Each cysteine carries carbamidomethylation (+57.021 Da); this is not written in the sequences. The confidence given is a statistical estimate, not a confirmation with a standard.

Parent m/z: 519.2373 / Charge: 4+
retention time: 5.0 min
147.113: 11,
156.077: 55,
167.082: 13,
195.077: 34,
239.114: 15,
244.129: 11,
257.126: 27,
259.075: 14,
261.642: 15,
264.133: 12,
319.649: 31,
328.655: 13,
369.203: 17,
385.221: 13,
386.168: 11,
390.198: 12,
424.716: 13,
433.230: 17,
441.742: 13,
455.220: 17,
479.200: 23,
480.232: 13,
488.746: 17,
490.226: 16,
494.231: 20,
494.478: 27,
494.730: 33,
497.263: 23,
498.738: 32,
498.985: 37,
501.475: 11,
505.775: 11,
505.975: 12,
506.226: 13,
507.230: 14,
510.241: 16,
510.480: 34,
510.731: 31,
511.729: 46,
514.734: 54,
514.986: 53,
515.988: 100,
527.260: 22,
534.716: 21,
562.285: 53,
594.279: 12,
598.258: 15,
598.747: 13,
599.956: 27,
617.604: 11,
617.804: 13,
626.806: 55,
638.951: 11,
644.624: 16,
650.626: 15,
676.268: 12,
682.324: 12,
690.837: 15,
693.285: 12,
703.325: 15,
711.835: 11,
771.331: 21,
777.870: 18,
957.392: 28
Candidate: EM(+15.99)DKSSQETQRSEHKTH
Confidence in the match: secure
Molecular formula: C81H132N28O34S | Calculated monoisotopic mass: 2072.9181 Da | Share of listed intensity explained: 33% | Cleavages seen: 9 of 16 | Taxon: Homo sapiens | Residues the ladder does not order: E1-M2, D3-K4, T9-E13
Identified fragments:
| m/z | ion |
|---|---|
| 156.077 | y1 |
| 257.126 | y2 |
| 385.221 | y3 |
| 261.642 | y4++ |
| 562.285 | y9++ |
| 626.806 | y10++ |
| 690.837 | y11++ |
| 777.870 | y13++ |
| 599.956 | y15+++ |
| 239.114 | y2-H2O |
| 617.804 | y10-H2O++ |
| 682.324 | y11-NH3++ |
| 259.075 | b2-H2O |
| 676.268 | b6-H2O |
| 514.734 | p-H2O++++ |
| 514.986 | p-NH3++++ |
| 510.241 | internal RSEH |

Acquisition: Organism(s): Homo sapiens. Sample details: material: breast milk. Note that fragmentation was by HCD.